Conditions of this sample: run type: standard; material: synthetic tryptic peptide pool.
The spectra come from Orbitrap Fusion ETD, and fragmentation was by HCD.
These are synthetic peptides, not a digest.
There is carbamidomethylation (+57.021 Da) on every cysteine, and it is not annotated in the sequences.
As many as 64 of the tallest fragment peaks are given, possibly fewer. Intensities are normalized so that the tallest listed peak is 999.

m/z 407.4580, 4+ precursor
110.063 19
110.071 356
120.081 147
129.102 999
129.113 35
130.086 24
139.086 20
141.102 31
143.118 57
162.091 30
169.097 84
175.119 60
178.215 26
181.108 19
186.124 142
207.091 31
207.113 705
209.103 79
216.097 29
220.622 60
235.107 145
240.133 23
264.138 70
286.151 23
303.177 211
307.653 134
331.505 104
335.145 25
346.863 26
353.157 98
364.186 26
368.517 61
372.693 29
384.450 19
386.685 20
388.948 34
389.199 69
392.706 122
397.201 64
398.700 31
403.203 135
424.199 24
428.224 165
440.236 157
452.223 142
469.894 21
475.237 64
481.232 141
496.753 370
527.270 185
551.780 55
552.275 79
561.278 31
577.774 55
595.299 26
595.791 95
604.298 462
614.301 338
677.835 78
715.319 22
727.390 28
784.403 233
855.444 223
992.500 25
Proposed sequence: GKSFSQHAGLSSHQR (almost certain, 99%)
Elemental formula: C68H107N25O22 | Monoisotopic mass: 1625.8023 Da | Explained intensity: 76% | Cleavages seen: 12 of 14 | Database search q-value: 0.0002 | Precursor neutral mass: 1625.803 Da | Specificity: one end was not made by the enzyme | Order taken from the database: G1-K2, S5-Q6
Annotation: 175.119 y1, 303.177 y2, 440.236 y3, 220.622 y3++, 527.270 y4, 264.138 y4++, 614.301 y5, 307.653 y5++, 727.390 y6, 784.403 y7, 392.706 y7++, 855.444 y8, 428.224 y8++, 992.500 y9, 496.753 y9++, 331.505 y9+++, 604.298 y11++, 403.203 y11+++, 677.835 y12++, 452.223 y12+++, 481.232 y13+++, 186.124 b2, 386.685 b7++, 286.151 y2-NH3, 551.780 y10-H2O++, 552.275 y10-NH3++, 595.299 y11-H2O++, 595.791 y11-NH3++, 169.097 b2-NH3, 181.108 internal-HA-CO, 207.113 internal-SF-CO, 209.103 internal-HA, 216.097 internal-SQ, 235.107 internal-SF, 335.145 internal-SQH-H2O, 353.157 internal-SQH, 424.199 internal-SQHA, 110.071 imm. H, 120.081 imm. F, 129.113 imm. R